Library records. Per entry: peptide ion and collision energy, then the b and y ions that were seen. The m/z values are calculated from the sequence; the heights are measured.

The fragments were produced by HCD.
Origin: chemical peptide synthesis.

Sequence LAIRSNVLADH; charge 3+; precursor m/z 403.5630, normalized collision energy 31
```
{156.08, 100} = y1
{185.13, 13} = b2
{227.66, 1} = b4++
{228.12, 1} = y4++
{271.10, 38} = y2
{277.65, 1} = y5++
{298.21, 1} = b3
{328.20, 1} = b6++
{342.14, 26} = y3
{377.73, 1} = b7++
{455.22, 16} = y4
{456.24, 6} = y8++
{512.78, 35} = y9++
{541.35, 1} = b5
{548.30, 47} = y10++
{554.29, 2} = y5
{655.39, 16} = b6
{668.34, 1} = y6
{754.46, 13} = b7
{911.47, 1} = y8
```

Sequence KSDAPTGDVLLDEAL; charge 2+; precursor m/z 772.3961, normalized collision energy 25
```
{132.10, 13} = y1
{203.14, 38} = y2
{331.16, 5} = b3
{332.18, 10} = y3
{402.20, 31} = b4
{436.21, 7} = b9++
{447.21, 14} = y4
{492.75, 25} = b10++
{499.25, 3} = b5
{549.30, 30} = b11++
{560.29, 12} = y5
{600.30, 7} = b6
{606.81, 67} = b12++
{657.32, 21} = b7
{671.33, 100} = b13++
{673.38, 8} = y6
{706.85, 72} = b14++
{871.42, 43} = b9
{984.50, 68} = b10
{1097.58, 69} = b11
{1142.59, 13} = y11
{1212.61, 25} = b12
{1213.63, 11} = y12
{1341.65, 19} = b13
{1412.69, 5} = b14
```

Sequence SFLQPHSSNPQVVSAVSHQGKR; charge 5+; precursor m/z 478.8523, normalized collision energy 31
```
{175.12, 28} = y1
{235.11, 38} = b2
{313.18, 12} = y5++
{348.19, 10} = b3
{356.70, 23} = y6++
{360.24, 12} = y3
{406.23, 25} = y7++
{441.75, 20} = y8++
{464.93, 15} = y13+++
{476.25, 11} = b4
{485.26, 100} = y9++
{488.29, 18} = y4
{499.74, 19} = b9++
{534.80, 62} = y10++
{584.33, 54} = y11++
{612.29, 7} = b11++
{625.35, 22} = y5
{648.36, 5} = y12++
{661.83, 3} = b12++
{712.38, 50} = y6
{811.45, 19} = y7
{882.49, 9} = y8
{969.52, 18} = y9
{998.47, 19} = b9
```

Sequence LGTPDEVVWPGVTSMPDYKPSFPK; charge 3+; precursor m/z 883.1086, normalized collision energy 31
```
{147.11, 5} = y1
{171.11, 2} = b2
{244.17, 30} = y2
{272.16, 9} = b3
{391.23, 3} = y3
{433.74, 4} = y7++
{478.27, 2} = y4
{484.24, 4} = b5
{539.78, 33} = y9++
{575.32, 42} = y5
{605.30, 5} = y10++
{613.28, 3} = b6
{648.82, 3} = y11++
{699.34, 8} = y12++
{703.41, 6} = y6
{712.35, 6} = b7
{748.88, 2} = y13++
{777.39, 6} = y14++
{811.42, 11} = b8
{825.91, 100} = y15++
{866.48, 19} = y7
{918.95, 49} = y16++
{968.49, 10} = y17++
{981.50, 6} = y8
{997.50, 11} = b9
{1018.02, 5} = y18++
{1078.56, 69} = y9
{1151.57, 7} = b11
{1188.58, 2} = y21++
{1209.60, 9} = y10
{1296.63, 10} = y11
{1397.68, 14} = y12
{1553.77, 6} = y14
{1650.82, 17} = y15
{1836.90, 3} = y16
```

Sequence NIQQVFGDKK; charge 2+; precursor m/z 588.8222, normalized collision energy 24
```
{147.11, 71} = y1
{228.13, 56} = b2
{275.21, 65} = y2
{475.26, 54} = y8++
{531.80, 55} = y9++
{594.32, 42} = y5
{693.39, 39} = y6
{949.51, 100} = y8
```

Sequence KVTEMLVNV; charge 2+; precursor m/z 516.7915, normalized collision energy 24
```
{118.09, 22} = y1
{232.13, 67} = y2
{331.20, 11} = y3
{351.70, 8} = b6++
{401.23, 12} = b7++
{444.28, 8} = y4
{458.25, 17} = b8++
{458.26, 17} = b4
{589.30, 18} = b5
{702.39, 61} = b6
{801.45, 100} = b7
{915.50, 41} = b8
```

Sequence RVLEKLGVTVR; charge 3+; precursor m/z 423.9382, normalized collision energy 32
```
{175.12, 17} = y1
{256.18, 5} = b2
{274.19, 2} = y2
{369.26, 12} = b3
{370.24, 16} = b6++
{375.24, 19} = y3
{398.76, 3} = b7++
{474.30, 13} = y4
{498.30, 31} = b4
{531.32, 100} = y5
{626.40, 43} = b5
{644.41, 30} = y6
```

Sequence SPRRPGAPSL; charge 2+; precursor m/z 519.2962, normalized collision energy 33
```
{132.10, 18} = y1
{185.09, 28} = b2
{219.13, 9} = y2
{316.19, 100} = y3
{326.19, 9} = b6++
{361.71, 25} = b7++
{387.22, 9} = y4
{427.25, 19} = y8++
{453.75, 31} = b9++
{475.78, 9} = y9++
{497.29, 16} = b4
{541.30, 30} = y6
{697.40, 15} = y7
```

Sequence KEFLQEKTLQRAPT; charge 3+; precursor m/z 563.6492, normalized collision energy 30
```
{120.07, 1} = y1
{217.12, 27} = y2
{258.14, 11} = b2
{286.66, 1} = y5++
{288.16, 4} = y3
{323.68, 1} = b5++
{343.20, 5} = y6++
{393.73, 3} = y7++
{405.21, 6} = b3
{444.26, 13} = y4
{452.25, 1} = b7++
{457.77, 14} = y8++
{502.77, 11} = b8++
{518.30, 13} = b4
{522.30, 8} = y9++
{559.32, 5} = b9++
{572.32, 46} = y5
{586.33, 14} = y10++
{623.35, 1} = b10++
{642.87, 23} = y11++
{646.36, 8} = b5
{685.40, 42} = y6
{701.40, 4} = b11++
{716.40, 85} = y12++
{736.91, 11} = b12++
{775.40, 13} = b6
{780.92, 100} = y13++
{786.45, 67} = y7
{903.49, 8} = b7
{914.54, 9} = y8
{1043.58, 6} = y9
{1171.64, 3} = y10
```